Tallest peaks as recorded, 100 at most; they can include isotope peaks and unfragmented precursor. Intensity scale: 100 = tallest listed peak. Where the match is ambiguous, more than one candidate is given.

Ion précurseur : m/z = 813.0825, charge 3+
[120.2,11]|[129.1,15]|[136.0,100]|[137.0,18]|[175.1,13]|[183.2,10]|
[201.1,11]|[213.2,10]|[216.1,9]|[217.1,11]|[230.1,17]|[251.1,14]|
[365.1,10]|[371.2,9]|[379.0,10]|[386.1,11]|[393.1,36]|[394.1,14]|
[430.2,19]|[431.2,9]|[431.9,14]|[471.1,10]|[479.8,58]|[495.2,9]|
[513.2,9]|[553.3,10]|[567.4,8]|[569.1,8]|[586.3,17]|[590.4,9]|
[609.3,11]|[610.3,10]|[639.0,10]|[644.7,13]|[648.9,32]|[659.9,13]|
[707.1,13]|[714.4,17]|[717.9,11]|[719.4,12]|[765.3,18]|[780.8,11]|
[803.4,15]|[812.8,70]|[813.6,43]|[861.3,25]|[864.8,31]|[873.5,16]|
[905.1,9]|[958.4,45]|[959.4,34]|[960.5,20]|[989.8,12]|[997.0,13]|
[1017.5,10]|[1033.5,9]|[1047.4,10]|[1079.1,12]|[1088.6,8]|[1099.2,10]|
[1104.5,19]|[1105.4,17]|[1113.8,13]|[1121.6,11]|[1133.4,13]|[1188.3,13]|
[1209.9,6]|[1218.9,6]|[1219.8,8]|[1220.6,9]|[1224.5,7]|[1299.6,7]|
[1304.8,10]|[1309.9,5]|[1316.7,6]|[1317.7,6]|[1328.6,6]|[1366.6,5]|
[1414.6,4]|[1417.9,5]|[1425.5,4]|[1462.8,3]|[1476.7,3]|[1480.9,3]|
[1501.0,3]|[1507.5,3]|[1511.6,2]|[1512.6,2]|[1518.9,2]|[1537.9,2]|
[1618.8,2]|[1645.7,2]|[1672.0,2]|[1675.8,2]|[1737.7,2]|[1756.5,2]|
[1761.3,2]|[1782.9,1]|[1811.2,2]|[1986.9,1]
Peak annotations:
430.2 y(4)
707.1 y(6)
861.3 y(8)
958.4 y(9)
479.8 y(9)++
1121.6 y(10)
1220.6 y(11)
1462.8 y(13)
1737.7 y(15)
371.2 b(4)
1104.5 b(10)
609.3 b(11)++
1316.7 b(12)
129.1 y(1)-H2O
1299.6 b(12)-NH3
230.1 a(3)
120.2 imm(F)
136.0 imm(Y)
959.4 y(9) M+1
1317.7 b(12) M+1
ID: IGSLAEEFKELVYPPGYNPEGK
Estimated confidence: 0.85
Modifications: none; Molecular formula: C113H169N25O35; Monoisotopic mass: 2436.2213 Da; Mass error: +1.8 ppm; Share of listed intensity explained: 33%; Backbone bonds with an ion: 10 of 21; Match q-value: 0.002

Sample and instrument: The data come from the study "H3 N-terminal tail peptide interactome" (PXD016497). Sample origin: Xenopus laevis. Cleaved with trypsin. Fragment spectra were generated by HCD and measured on Orbitrap Fusion. Expect fragment mass errors of up to 0.5 m/z.